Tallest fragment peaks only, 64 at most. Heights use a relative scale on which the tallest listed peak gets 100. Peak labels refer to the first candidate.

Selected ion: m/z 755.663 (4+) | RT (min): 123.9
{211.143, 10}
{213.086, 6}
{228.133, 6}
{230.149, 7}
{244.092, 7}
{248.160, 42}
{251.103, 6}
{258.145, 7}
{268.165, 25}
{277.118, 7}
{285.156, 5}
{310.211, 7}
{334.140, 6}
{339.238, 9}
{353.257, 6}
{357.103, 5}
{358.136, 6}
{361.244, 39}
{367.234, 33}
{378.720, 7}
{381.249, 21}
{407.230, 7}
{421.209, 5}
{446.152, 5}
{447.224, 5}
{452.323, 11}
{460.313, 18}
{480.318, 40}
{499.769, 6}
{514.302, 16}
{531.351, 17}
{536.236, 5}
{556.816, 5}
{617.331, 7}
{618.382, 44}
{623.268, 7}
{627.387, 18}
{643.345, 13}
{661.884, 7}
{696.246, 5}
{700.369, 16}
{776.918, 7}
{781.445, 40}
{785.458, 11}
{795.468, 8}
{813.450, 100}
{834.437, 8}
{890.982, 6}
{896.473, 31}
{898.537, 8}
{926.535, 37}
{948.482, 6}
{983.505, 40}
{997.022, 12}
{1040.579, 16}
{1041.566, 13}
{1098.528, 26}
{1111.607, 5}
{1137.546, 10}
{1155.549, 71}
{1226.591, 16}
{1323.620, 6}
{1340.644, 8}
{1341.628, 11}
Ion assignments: {"1041.566": "y10", "556.816": "y11 2+", "661.884": "y13 2+", "776.918": "y15 2+", "834.437": "y16 2+", "890.982": "y17 2+", "948.482": "y18 2+", "997.022": "y19 2+", "480.318": "b4", "627.387": "b5", "378.720": "b6 2+", "926.535": "b8", "514.302": "b9 2+"}
Ranked matches:
1. LRIPFEVATPDIDETPLAGERPAATALR: probable
PTMs: none
Elemental formula: C134H219N37O42
Observed mass: 3018.623 Da
Order not fixed by the main ion series: L1-P4, V7-A8, E14-T15, P16-L17, G19-R28

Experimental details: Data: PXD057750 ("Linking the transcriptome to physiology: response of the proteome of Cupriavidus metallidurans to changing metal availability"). organism=Cupriavidus metallidurans CH34. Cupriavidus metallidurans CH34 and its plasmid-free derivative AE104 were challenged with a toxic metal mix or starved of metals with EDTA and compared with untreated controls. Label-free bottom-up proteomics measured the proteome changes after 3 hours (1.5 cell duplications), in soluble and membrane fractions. Experimental condition: medium: Tris-buffered mineral salt medium with sodium gluconate. Protease for the digest: trypsin. Acquisition: HCD on Orbitrap Exploris 480.